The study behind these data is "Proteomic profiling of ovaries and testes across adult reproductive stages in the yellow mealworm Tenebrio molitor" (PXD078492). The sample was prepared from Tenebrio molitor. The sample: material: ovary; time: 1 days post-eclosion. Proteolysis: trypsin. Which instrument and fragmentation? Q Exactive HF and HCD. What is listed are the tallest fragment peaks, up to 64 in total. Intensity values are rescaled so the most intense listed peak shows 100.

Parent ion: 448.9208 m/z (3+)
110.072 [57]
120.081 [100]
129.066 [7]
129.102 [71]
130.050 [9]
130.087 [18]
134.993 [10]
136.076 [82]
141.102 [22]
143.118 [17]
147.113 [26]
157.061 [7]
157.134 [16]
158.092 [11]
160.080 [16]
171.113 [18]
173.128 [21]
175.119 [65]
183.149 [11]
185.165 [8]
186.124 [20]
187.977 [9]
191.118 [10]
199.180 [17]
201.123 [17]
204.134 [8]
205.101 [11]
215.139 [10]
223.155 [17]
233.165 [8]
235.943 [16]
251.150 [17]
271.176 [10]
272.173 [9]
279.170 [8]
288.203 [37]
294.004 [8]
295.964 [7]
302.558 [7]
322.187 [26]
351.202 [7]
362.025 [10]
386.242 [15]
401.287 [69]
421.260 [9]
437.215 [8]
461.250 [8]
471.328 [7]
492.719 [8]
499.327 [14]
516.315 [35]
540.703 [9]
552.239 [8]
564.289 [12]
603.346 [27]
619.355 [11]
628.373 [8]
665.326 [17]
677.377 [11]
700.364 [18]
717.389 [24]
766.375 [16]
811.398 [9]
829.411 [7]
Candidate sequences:
1. [Carbamidomethyl]-KLSIENSDLLR 80%
Observed mass: 1343.741 Da
Ion assignments:
175.119: y(1)
288.203: y(2)
401.287: y(3)
516.315: y(4)
603.346: y(5)
717.389: y(6)
186.124: b(1)
386.242: b(3)
499.327: b(4)
628.373: b(5)
158.092: y(1)-NH3
271.176: y(2)-NH3
700.364: y(6)-NH3
829.411: y(7)-NH3
141.102: b(2)-H2O++
471.328: a(4)